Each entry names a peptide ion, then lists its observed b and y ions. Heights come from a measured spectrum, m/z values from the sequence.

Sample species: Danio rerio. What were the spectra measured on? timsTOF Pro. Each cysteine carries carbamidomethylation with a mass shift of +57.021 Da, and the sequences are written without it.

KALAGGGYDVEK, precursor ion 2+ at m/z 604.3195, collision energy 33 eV
276.1554	44	y2
313.2234	29	b3
375.2238	100	y3
384.2605	56	b4
441.2820	39	b5
490.2508	43	y4
498.3035	21	b6
555.3250	35	b7
653.3141	21	y5
710.3356	14	y6
718.3882	25	b8
767.3570	28	y7
824.3785	49	y8
833.4152	31	b9
895.4156	23	y9
932.4836	5	b10
1008.4996	25	y10
1061.5262	12	b11
1079.5367	15	y11

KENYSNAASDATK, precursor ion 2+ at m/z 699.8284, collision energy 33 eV
248.1605	9	y2
319.1976	42	y3
372.1878	19	b3
434.2245	19	y4
521.2566	100	y5
535.2511	19	b4
592.2937	36	y6
622.2831	15	b5
663.3308	8	y7
736.3260	29	b6
777.3737	20	y8
807.3632	8	b7
864.4058	38	y9
878.4003	23	b8
1027.4691	29	y10
1080.4592	23	b10
1141.5120	21	y11
1252.5441	18	b12
1270.5546	12	y12

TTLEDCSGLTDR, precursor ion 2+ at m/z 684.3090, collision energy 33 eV
290.1459	47	y2
391.1936	77	y3
445.2293	94	b4
560.2562	53	b5
561.2991	100	y5
648.3311	40	y6
807.3189	23	b7
808.3618	43	y7
923.3887	72	y8
977.4244	43	b9
1052.4313	70	y9
1165.5154	49	y10

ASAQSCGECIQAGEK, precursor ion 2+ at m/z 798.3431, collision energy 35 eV
230.1135	27	b3
276.1554	11	y2
333.1768	44	y3
358.1721	57	b4
404.2140	100	y4
445.2041	47	b5
532.2726	24	y5
605.2348	26	b6
645.3566	5	y6
662.2562	20	b7
791.2988	14	b8
805.3873	34	y7
934.4299	16	y8
951.3295	31	b9
991.4513	5	y9
1064.4136	7	b10
1151.4819	12	y10
1192.4722	5	b11
1238.5140	39	y11
1263.5093	5	b12
1320.5308	5	b13

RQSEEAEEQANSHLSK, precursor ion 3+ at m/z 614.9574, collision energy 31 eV
234.1448	7	y2
286.1635	17	y5^2
315.6457	12	b5^2
343.1850	12	y6^2
347.2289	27	y3
351.1643	46	b6^2
372.1990	18	b3
378.7036	13	y7^2
415.6856	23	b7^2
442.7329	11	y8^2
480.2069	23	b8^2
484.2878	39	y4
501.2416	66	b4
507.2542	13	y9^2
544.2361	9	b9^2
571.3198	30	y5
571.7755	10	y10^2
579.7547	30	b10^2
607.2940	9	y11^2
630.2842	76	b5
636.7762	13	b11^2
680.2922	17	b12^2
685.3628	57	y6
701.3213	9	b6
736.3366	11	y13^2
748.8217	7	b13^2
756.3999	70	y7
805.3637	29	b14^2
830.3639	100	b7
848.8797	10	b15^2
884.4584	36	y8
959.4065	17	b8
1013.5010	19	y9
1087.4651	11	b9
1142.5437	2	y10
1158.5022	7	b10
1213.5808	10	y11